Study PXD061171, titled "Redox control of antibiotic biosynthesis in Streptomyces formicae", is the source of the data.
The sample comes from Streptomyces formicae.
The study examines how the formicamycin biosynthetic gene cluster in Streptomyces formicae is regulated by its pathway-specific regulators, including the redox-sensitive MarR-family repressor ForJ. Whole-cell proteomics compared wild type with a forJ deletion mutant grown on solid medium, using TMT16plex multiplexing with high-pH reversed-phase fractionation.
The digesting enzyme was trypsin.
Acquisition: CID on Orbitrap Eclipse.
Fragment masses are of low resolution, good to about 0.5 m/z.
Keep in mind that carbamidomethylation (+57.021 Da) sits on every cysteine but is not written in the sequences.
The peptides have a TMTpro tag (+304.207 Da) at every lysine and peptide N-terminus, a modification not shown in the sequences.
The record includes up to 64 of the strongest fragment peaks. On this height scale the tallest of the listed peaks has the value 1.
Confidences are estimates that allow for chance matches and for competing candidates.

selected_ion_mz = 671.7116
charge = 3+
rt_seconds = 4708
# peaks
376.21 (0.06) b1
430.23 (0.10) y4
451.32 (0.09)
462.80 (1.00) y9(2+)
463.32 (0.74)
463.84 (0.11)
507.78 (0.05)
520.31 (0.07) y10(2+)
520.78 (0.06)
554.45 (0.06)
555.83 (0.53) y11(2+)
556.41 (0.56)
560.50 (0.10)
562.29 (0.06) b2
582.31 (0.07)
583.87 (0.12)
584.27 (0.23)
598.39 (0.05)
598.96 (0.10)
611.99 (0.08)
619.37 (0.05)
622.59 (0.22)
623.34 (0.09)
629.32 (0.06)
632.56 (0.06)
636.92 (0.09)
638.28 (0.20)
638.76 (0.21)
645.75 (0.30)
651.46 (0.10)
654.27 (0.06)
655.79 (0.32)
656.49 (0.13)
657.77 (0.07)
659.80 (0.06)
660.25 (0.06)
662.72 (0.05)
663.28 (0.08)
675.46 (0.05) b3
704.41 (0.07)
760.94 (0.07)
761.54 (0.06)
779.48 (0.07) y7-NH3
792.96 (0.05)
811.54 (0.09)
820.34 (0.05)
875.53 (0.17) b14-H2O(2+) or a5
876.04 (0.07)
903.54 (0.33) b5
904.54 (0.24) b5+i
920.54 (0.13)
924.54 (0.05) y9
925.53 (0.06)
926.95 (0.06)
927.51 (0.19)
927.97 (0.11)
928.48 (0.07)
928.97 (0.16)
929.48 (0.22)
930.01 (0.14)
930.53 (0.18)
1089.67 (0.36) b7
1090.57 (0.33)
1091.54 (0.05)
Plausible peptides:
1) AWLLDADGAPLRPSAR (strong, 90%)
Formula: C84[13C]7H146N24[15N]2O25
Precursor error: +0.1 ppm
Intensity explained: 31%
Cleavages seen: 7 of 15
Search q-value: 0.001
From protein: Peroxynitrite isomerase (KY5_1368, A0A291Q4F7)
Taxon: Streptomyces formicae